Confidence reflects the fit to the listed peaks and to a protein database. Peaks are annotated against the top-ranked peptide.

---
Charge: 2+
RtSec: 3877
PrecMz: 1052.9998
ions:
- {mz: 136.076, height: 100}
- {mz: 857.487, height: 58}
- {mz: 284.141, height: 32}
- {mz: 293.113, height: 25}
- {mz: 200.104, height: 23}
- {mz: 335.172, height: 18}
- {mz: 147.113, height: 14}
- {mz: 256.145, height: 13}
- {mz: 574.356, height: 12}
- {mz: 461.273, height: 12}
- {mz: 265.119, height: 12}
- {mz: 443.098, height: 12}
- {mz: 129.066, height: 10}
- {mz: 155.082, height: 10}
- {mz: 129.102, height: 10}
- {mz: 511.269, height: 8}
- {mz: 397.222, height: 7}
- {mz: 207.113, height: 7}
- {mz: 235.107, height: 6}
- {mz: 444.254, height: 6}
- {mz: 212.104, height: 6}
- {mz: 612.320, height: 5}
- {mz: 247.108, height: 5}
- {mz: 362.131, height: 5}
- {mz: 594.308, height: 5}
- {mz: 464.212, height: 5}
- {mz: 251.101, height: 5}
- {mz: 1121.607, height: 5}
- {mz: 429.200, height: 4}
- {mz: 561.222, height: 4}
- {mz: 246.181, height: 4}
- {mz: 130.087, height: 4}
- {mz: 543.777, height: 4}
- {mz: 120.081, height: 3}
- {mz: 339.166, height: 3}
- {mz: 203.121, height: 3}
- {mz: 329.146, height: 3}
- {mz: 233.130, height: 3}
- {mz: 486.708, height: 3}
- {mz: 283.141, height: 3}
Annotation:
147.113 y1 +K
246.181 y2 +V
461.273 y4 +NT
574.356 y5 +I
857.487 y7 +PW
1121.607 y9 +TY
129.066 b2 +AG
200.104 b3 +A
129.102 y1-H2O
130.087 y1-NH3
207.113 int. AY-CO
235.107 int. AY
247.108 int. TY-H2O
256.145 int. PW-CO
265.119 int. TY
284.141 int. PW
293.113 int. YE
397.222 int. PWI
511.269 int. PWIN
136.076 Imm-Y
Sequence: AGAYEVDYDTYPWINTVK (0.90)
Modified residues: none; Calculated monoisotopic mass: 2103.9789 Da; Bond coverage: 8 of 17; Order not fixed by the main ion series: A1-G2, Y4-D9, T10-Y11, P12-W13, N15-T16

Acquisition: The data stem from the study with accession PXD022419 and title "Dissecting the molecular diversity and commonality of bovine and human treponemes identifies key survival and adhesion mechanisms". Experimental condition: material: cell pellet. Proteolytic enzyme: trypsin. Acquired on Q Exactive.